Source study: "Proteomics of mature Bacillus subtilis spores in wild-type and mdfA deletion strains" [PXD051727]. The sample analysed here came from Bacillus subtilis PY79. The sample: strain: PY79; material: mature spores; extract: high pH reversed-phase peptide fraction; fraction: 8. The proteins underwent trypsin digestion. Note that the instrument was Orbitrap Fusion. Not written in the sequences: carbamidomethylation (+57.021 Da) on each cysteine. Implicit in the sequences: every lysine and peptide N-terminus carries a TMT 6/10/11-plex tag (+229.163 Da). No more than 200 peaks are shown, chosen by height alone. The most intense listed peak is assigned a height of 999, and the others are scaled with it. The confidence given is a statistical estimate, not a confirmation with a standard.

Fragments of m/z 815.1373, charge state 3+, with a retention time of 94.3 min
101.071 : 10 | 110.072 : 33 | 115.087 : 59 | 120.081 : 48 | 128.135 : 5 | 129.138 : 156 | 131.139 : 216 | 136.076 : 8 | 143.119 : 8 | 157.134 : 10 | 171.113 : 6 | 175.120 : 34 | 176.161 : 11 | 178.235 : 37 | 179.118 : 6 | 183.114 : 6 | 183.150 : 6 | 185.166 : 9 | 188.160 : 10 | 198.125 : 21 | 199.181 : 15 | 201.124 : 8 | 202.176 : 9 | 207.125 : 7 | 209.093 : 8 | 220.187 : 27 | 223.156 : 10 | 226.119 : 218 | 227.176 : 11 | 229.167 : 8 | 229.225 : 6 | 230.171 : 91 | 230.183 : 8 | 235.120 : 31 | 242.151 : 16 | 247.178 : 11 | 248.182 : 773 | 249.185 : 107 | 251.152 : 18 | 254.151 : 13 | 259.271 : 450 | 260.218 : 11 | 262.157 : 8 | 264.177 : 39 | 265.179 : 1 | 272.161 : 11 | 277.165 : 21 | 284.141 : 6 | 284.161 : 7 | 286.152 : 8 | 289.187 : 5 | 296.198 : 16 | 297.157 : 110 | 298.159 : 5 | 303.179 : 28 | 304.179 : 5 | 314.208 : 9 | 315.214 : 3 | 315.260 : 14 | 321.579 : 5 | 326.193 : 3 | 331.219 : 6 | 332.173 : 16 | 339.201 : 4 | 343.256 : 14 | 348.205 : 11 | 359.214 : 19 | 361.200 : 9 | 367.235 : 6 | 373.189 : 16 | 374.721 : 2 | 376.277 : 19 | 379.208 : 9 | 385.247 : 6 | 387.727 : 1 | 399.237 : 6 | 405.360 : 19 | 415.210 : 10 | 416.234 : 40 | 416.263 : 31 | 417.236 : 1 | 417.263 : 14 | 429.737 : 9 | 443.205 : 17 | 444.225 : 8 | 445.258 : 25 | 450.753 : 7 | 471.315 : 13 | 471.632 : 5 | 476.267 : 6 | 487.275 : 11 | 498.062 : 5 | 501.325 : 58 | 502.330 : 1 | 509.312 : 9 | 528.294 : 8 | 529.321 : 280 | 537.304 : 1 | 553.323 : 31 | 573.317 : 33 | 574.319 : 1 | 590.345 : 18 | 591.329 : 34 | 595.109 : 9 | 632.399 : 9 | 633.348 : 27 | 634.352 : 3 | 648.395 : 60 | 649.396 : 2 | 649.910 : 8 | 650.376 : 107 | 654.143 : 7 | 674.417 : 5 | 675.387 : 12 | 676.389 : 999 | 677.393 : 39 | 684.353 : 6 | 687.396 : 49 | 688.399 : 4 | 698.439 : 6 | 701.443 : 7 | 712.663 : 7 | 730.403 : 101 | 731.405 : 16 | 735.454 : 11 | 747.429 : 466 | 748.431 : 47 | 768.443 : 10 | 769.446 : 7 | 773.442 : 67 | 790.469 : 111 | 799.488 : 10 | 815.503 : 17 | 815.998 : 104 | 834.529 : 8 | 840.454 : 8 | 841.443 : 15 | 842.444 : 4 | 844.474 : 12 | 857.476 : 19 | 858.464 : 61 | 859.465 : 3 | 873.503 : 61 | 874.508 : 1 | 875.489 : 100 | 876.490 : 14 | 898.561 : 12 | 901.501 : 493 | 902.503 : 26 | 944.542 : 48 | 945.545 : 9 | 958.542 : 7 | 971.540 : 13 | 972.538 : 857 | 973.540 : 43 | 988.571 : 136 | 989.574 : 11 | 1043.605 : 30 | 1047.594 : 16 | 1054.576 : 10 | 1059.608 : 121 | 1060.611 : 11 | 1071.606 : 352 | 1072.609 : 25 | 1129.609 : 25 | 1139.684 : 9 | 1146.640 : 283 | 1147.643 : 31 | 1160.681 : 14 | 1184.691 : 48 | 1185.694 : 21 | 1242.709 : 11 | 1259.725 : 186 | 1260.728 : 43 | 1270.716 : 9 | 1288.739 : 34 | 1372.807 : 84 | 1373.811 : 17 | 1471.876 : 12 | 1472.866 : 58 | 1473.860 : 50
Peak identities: 101.071 is imm Q; 110.072 is imm H; 120.081 is imm F; 128.135 is reporter ion; 129.138 is reporter ion; 131.139 is reporter ion; 143.119 is internal GI-CO; 171.113 is internal GI; 175.120 is y1; 183.114 is internal IS-H2O; 198.125 is internal PQ-CO; 199.181 is internal II-CO; 201.124 is internal IS; 207.125 is internal PH-CO; 223.156 is internal HI-CO; 226.119 is internal PQ; 227.176 is internal II; 230.171 is tag ion; 235.120 is internal PH; 242.151 is internal IQ; 251.152 is internal HI; 254.151 is internal ISA-H2O; 272.161 is internal ISA; 277.165 is y4^2; 286.152 is y2-NH3; 296.198 is internal IIS-H2O; 297.157 is internal PQA; 298.159 is internal PQA M+1; 303.179 is y2; 304.179 is y2 M+1; 314.208 is internal IIS; 315.214 is internal IIS M+1; 331.219 is a1; 332.173 is internal PPH; 339.201 is internal IQP; 348.205 is internal PHI; 359.214 is b1; 373.189 is internal FPQ; 379.208 is internal HIQ; 385.247 is internal IISA; 399.237 is y3-NH3; 416.234 is b2; 416.263 is y3; 417.236 is b2 M+1; 417.263 is y3 M+1; 429.737 is y7-NH3^2; 444.225 is internal FPQA; 445.258 is internal PPHI; 476.267 is internal PHIQ; 501.325 is a3; 502.330 is a3 M+1; 509.312 is internal PQAVI; 529.321 is b3; 553.323 is y4; 573.317 is internal PPHIQ; 574.319 is internal PPHIQ M+1; 633.348 is y5-NH3; 634.352 is y5-NH3 M+1; 648.395 is a4; 649.396 is a4 M+1; 650.376 is y5; 676.389 is b4; 677.393 is b4 M+1; 730.403 is y6-NH3; 731.405 is y6-NH3 M+1; 747.429 is y6; 748.431 is y6 M+1; 773.442 is b5; 858.464 is y7-NH3; 859.465 is y7-NH3 M+1; 873.503 is a6; 874.508 is a6 M+1; 875.489 is y7; 876.490 is y7 M+1; 901.501 is b6; 902.503 is b6 M+1; 944.542 is a7; 945.545 is a7 M+1; 971.540 is y8-NH3; 972.538 is b7; 973.540 is b7 M+1; 988.571 is y8; 989.574 is y8 M+1; 1043.605 is a8; 1054.576 is b8-NH3; 1059.608 is y9; 1060.611 is y9 M+1; 1071.606 is b8; 1072.609 is b8 M+1; 1129.609 is y10-NH3; 1146.640 is y10; 1147.643 is y10 M+1; 1184.691 is b9; 1185.694 is b9 M+1; 1242.709 is y11-NH3; 1259.725 is y11; 1260.728 is y11 M+1; 1372.807 is y12; 1373.811 is y12 M+1; 1471.876 is y13
First choice: EGIFPQAVIISAIQPPHIQR
Certainty: 99%
Mods: only the fixed ones; Elemental formula: C110[13C]4H184N29[15N]O29; Theoretical neutral mass: 2442.3950 Da; Precursor neutral mass: 2442.390 Da